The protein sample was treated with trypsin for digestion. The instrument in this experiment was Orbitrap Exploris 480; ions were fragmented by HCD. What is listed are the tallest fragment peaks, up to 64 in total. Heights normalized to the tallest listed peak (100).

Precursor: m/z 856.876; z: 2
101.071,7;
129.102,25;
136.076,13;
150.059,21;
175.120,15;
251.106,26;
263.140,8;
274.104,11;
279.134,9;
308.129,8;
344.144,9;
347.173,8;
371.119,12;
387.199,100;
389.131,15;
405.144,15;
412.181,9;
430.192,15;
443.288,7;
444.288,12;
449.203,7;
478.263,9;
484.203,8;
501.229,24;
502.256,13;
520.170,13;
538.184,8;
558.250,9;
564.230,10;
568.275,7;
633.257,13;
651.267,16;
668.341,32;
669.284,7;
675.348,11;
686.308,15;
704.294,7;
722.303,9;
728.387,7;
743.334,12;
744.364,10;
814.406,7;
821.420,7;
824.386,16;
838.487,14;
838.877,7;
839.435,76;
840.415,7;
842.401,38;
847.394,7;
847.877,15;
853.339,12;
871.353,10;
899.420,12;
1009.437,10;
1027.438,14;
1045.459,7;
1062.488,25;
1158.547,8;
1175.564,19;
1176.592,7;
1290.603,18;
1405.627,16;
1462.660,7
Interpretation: DGKEAGQGVGYLDDGTM
ID confidence: 99%
Mods: none | Intensity explained: 54% | Bonds covered: 13 of 16 | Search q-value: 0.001 | Observed mass: 1711.737 Da
Annotated peaks:
imm(Q): 101.071
imm(Y): 136.076
y(1): 150.059
y(2): 251.106
DGT internal: 274.104
y(3): 308.129
LDD internal: 344.144
DDGT internal: 389.131
y(4)-H2O: 405.144
b(4)-H2O: 412.181
b(4): 430.192
GYLD internal: 449.203
b(5)-NH3: 484.203
b(5): 501.229
y(5)-H2O: 520.170
y(5): 538.184
b(6): 558.250
y(6)-H2O: 633.257
y(6): 651.267
b(7)-NH3: 669.284
b(7): 686.308
b(8): 743.334
a(9): 814.406
b(9)-H2O: 824.386
b(9): 842.401
precursor-H2O(2+): 847.877
y(8)-H2O: 853.339
y(8): 871.353
b(10): 899.420
y(10)-H2O: 1009.437
y(10): 1027.438
b(11)-NH3: 1045.459
b(11): 1062.488
b(12)-NH3: 1158.547
b(12): 1175.564
b(13): 1290.603
b(14): 1405.627
b(15): 1462.660